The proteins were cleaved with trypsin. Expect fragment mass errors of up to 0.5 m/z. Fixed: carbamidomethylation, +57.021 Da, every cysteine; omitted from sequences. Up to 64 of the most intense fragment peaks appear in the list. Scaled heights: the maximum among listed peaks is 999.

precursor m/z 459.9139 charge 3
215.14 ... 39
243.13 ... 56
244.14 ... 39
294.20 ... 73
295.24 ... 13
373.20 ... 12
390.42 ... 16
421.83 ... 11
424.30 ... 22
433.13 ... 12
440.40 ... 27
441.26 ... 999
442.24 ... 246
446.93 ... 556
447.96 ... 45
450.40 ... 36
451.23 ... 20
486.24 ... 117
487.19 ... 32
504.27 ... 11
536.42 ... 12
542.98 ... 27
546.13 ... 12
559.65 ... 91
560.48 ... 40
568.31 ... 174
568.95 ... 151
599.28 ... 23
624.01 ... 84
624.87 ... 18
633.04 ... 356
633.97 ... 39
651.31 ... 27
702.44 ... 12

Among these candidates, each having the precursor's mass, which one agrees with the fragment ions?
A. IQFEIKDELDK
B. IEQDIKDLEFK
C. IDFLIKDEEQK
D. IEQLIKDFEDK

Final answer: B, IEQDIKDLEFK.

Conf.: firm
Fragment ions:
a2 215.14
b2 243.13
y2 294.20
y7^2+ 446.93
b4 486.24
b4 isotope 487.19
b9^2+ 542.98
y9-H2O^2+ or y9-NH3^2+ 559.65
y9^2+ 568.31
b5 599.28
y10-H2O^2+ 624.01
y10^2+ 633.04
y5 651.31